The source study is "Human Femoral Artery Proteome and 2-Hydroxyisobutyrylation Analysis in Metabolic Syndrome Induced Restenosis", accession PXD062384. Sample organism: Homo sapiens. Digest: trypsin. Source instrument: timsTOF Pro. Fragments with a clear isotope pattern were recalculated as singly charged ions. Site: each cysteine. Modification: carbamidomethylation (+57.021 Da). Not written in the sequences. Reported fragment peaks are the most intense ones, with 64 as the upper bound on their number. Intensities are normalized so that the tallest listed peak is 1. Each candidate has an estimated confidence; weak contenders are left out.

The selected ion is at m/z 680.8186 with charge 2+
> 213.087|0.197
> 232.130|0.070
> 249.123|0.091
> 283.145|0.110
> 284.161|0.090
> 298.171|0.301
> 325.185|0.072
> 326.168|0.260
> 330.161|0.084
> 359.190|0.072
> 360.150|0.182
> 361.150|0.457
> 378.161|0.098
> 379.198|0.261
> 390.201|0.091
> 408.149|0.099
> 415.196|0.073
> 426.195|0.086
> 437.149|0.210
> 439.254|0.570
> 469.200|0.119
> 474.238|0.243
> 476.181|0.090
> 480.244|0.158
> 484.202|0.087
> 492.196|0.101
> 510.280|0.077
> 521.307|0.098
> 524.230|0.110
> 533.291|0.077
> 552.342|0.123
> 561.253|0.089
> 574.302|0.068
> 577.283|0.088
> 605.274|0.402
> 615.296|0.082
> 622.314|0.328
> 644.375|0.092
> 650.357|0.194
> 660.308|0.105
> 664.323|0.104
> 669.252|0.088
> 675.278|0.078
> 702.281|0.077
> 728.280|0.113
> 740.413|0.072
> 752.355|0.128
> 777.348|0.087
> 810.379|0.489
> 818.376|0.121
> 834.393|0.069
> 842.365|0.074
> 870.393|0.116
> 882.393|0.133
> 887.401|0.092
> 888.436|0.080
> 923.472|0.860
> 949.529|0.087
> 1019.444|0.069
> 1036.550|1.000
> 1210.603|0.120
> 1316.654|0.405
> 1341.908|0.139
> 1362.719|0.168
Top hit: MTQIMFETFNV
Confidence: 0.99
Mods: none
Molecular formula: C61H93N13O18S2
Theoretical neutral mass: 1359.6203 Da
Share of listed intensity explained: 17%
Backbone bonds with an ion: 7 of 10
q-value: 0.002
Precursor neutral mass: 1359.623 Da
Specificity: one end was not made by the enzyme
Marked peaks: 232.13 (y2), 361.15 (b3), 379.20 (y3), 474.24 (b4), 480.24 (y4), 577.28 (a5), 605.27 (b5), 752.36 (b6), 887.40 (y7)